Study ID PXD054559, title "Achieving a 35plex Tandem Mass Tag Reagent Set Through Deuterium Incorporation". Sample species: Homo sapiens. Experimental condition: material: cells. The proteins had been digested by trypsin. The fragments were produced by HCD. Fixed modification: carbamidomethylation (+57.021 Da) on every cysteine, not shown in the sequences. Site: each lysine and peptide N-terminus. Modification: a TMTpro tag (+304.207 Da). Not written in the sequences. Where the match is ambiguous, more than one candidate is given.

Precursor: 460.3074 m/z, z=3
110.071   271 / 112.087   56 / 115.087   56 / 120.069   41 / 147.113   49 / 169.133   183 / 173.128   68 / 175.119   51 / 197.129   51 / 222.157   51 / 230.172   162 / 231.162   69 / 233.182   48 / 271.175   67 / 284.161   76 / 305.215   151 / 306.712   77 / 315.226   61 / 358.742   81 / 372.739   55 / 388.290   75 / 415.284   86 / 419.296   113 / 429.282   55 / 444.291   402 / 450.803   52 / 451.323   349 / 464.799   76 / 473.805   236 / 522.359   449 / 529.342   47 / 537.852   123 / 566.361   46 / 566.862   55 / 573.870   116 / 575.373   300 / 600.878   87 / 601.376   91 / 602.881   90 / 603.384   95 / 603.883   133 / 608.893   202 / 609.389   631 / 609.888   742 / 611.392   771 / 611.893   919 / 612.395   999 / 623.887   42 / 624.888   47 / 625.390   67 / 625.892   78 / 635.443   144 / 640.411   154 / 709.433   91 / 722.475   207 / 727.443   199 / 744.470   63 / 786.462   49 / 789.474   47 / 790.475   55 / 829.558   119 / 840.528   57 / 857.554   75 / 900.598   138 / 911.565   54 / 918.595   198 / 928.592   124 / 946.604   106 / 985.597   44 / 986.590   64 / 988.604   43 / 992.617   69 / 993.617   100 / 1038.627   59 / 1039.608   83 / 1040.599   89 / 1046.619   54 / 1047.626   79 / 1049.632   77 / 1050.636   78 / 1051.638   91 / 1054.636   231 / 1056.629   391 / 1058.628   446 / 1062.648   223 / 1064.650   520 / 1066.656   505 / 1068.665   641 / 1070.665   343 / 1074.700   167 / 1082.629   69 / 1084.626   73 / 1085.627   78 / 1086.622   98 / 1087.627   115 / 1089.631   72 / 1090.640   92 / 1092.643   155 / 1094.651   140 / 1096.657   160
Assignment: RPVSLAK - high; or RPVSIAK - very low
I/L variants: identical fragment masses.
Modified residues: only the fixed ones; Chemical formula: C50[13C]14H113N13[15N]4O15; Calculated monoisotopic mass: 1377.8953 Da; Precursor mass error: +3.7 ppm; Precursor neutral mass: 1377.900 Da; Order not fixed by the main ion series: P2-V3
Interpreted peaks (top candidate): 522.359: y2; 451.323: y1; 722.475: y4; 727.443: b4-17; 918.595: y6; 640.411: b3-17; 305.215: whole tag; 635.443: y3; 900.598: a6; 928.592: b6; 829.558: a5; 464.799: b6^2; 857.554: b5; 231.162: b1^2; 271.175: b2-17^2; 744.470: b4; 840.528: b5-17; 112.087: imm. R-17; 372.739: b4^2; 429.282: b5^2; 911.565: b6-17